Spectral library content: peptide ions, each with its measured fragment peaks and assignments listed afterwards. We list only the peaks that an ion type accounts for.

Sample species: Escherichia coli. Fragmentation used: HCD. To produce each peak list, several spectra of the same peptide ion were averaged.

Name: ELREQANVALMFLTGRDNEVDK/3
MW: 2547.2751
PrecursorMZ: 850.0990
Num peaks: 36
215.139 285 a2
244.130 362 y2-H2O
262.140 999 y2
361.208 316 y3
421.213 158 b7++
462.238 164 b8-NH3++
470.746 342 b8++
497.754 137 b9-NH3++
506.266 463 b9++
562.808 338 b10++
604.296 253 y5
628.329 146 b11++
647.325 156 y11++
712.847 125 y12++
807.086 258 y21+++
841.420 350 b7
844.097 261 p-H2O+++
844.429 454 p-NH3+++
932.444 249 y8
940.484 162 b8
973.003 296 b17++
1011.522 678 b9
1030.024 124 b18++
1030.523 172 b18++ 13C
1033.493 495 y9
1094.547 737 b19++
1124.608 488 b10
1144.082 383 b20++
1146.576 392 y10
1147.561 290 y10 13C
1201.599 635 b21++
1255.646 332 b11
1293.647 438 y11
1402.717 125 b12
1424.684 301 y12
1537.772 125 y13
Confidence: 0.99

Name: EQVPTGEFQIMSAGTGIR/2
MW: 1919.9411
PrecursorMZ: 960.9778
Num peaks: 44
143.118 35 internal-GI-CO
158.092 58 y1-NH3
169.133 38 internal-VP-CO
171.113 250 internal-GI
175.119 284 y1
181.097 73 internal-PT-H2O
187.071 51 internal-GE
197.128 55 internal-VP
199.107 253 internal-PT
230.113 58 a2
238.118 145 internal-PTG-H2O
240.098 864 b2-H2O
241.081 175 b2-NH3
256.129 114 internal-PTG
258.108 910 b2
276.134 157 internal-FQ
288.117 110 internal-TGE
328.198 39 y3-NH3
334.139 58 internal-GEF
339.166 157 b3-H2O
345.224 77 y3
357.177 219 b3
385.171 406 internal-PTGE
435.186 34 internal-TGEF
446.271 44 y4
503.294 177 y5
532.240 119 internal-PTGEF
574.330 156 y6
660.298 174 internal-PTGEFQ
661.367 338 y7
782.892 228 y15++
792.402 596 y8
832.427 40 y16++
905.487 391 y9
1016.526 85 y10-NH3
1033.545 299 y10
1180.614 409 y11
1309.656 86 y12
1366.676 293 y13
1467.725 172 y14
1546.771 71 y15-H2O
1547.766 74 y15-H2O 13C
1564.777 999 y15
1663.852 56 y16
Confidence: 0.99